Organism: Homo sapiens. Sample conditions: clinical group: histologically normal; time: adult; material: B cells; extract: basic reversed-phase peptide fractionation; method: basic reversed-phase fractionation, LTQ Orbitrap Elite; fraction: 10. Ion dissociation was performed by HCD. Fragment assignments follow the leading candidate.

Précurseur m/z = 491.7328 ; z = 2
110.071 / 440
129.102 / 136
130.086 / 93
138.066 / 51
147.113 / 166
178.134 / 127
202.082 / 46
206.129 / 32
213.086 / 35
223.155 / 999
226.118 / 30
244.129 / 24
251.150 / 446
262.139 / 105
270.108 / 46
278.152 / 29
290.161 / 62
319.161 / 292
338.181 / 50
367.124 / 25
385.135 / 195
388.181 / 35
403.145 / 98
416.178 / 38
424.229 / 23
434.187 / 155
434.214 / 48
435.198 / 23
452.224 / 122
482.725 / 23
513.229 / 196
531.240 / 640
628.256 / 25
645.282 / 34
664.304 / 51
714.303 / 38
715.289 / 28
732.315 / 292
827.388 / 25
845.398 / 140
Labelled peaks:
* 110.071 = Imm-H
* 129.102 = y1-H2O
* 130.086 = y1-NH3
* 147.113 = y1
* 202.082 = SN internal
* 213.086 = PN[Deamidated] internal
* 223.155 = a2
* 244.129 = y2-H2O
* 251.150 = b2
* 262.139 = y2
* 270.108 = PN[Deamidated]G internal
* 319.161 = y3
* 338.181 = b3
* 385.135 = PN[Deamidated]GD internal
* 416.178 = y4-H2O
* 424.229 = a4
* 434.187 = y4
* 434.214 = b4-H2O
* 435.198 = b4-NH3
* 452.224 = b4
* 482.725 = p-H2O^2
* 513.229 = y5-H2O
* 531.240 = y5
* 628.256 = y6-NH3
* 645.282 = y6
* 664.304 = b6
* 714.303 = y7-H2O
* 715.289 = y7-NH3
* 732.315 = y7
* 827.388 = y8-H2O
* 845.398 = y8
Ranking:
1. HISNPN[Deamidated]GDK (prob. 0.99)
PTMs: deamidation on N6 | Formula: C40H63N13O16 | Theoretical neutral mass: 981.4516 Da | Precursor mass error: -0.5 ppm | Organism: Homo sapiens